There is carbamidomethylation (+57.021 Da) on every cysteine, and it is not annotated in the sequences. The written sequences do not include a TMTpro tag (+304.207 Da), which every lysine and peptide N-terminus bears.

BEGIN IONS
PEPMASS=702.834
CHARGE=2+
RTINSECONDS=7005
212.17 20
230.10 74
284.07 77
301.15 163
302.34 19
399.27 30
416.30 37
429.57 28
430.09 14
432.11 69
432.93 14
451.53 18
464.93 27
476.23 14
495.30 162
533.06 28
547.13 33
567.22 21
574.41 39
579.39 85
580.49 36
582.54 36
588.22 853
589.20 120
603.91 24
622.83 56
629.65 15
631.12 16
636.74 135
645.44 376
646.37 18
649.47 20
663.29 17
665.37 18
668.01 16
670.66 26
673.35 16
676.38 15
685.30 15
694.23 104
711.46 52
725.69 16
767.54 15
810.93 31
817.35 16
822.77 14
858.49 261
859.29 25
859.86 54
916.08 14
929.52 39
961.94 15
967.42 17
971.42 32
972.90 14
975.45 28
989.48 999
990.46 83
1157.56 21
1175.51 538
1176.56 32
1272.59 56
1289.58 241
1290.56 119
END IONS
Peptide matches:
1. NYEFMWNP	secure, 99%
Chemical formula: C60[13C]7H90N12[15N]2O17S; Specificity: one end was not made by the enzyme
Ions assigned:
989.48 → b5
1175.51 → b6
858.49 → b4
1289.58 → b7
1290.56 → b7+i
990.46 → b5+i
230.10 → y2
1272.59 → b7-NH3
711.46 → b3
416.30 → y3
582.54 → b2
547.13 → y4
971.42 → b5-H2O
1176.56 → b6+i
399.27 → y3-NH3
1157.56 → b6-H2O

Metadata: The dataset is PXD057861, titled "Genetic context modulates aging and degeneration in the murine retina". Biological source: Mus musculus. Enzyme used for proteolysis: trypsin. MS instrument: Orbitrap Eclipse | fragmentation: CID. MS2 resolution: low (0.5 m/z tolerance).